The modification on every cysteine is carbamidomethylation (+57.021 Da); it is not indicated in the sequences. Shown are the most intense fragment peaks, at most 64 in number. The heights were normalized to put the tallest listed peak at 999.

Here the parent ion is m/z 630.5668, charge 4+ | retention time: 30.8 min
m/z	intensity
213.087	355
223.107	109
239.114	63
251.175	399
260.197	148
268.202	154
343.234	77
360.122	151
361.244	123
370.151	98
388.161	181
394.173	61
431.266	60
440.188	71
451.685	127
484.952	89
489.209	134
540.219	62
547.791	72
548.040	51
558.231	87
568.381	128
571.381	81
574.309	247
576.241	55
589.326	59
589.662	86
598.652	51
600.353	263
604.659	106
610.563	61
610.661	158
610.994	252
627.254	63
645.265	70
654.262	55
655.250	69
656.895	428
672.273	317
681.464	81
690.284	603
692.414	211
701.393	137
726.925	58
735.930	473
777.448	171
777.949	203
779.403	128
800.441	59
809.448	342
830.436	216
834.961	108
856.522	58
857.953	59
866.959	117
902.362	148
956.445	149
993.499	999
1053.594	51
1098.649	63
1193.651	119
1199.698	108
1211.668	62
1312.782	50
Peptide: SYHTSNPDM(ox)SALTLEREPITLK - 0.99
Theoretical neutral mass: 2518.2374 Da
Precursor error: +0.3 ppm
Intensity explained: 62%
From protein: PKD domain containing protein (Fjoh_0604, A5FMD4)
Location: 520-541
Precursor neutral mass: 2518.238 Da
Order not fixed by the main ion series: S1-H3, L14-E15, R16-E17, P18-I19, L21-K22
Interpreted peaks: 260.197 (y2) | 361.244 (y3) | 571.381 (y5) | 856.522 (y7) | 1098.649 (y9) | 1199.698 (y10) | 600.353 (y10(2+)) | 1312.782 (y11) | 656.895 (y11(2+)) | 692.414 (y12(2+)) | 735.930 (y13(2+)) | 809.448 (y14(2+)) | 866.959 (y15(2+)) | 610.661 (y16(3+)) | 388.161 (b3) | 489.209 (b4) | 576.241 (b5) | 690.284 (b6) | 394.173 (b7(2+)) | 902.362 (b8) | 451.685 (b8(2+)) | 343.234 (y3-18) | 726.925 (y13-18(2+)) | 777.448 (y14-64(2+)) | 800.441 (y14-18(2+)) | 834.961 (y15-64(2+)) | 857.953 (y15-18(2+)) | 370.151 (b3-18) | 558.231 (b5-18) | 672.273 (b6-18) | 223.107 (a2) | 213.087 (int PD) | 239.114 (int HT) | 360.122 (int PDM(ox)) | 440.188 (int HTSN) | 610.994 (y16(3+)+i) | 777.949 (y14-64(2+)+i)

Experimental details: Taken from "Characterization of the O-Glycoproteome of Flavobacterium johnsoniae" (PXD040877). Derived from Flavobacterium johnsoniae UW101. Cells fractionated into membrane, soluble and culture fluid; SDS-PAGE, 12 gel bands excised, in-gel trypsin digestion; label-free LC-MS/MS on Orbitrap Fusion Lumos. Sample details: strain: UW101; extract: SDS-PAGE gel bands, trypsin digest. Proteolytic enzyme: trypsin. Measurements were performed with Orbitrap Fusion Lumos as the instrument.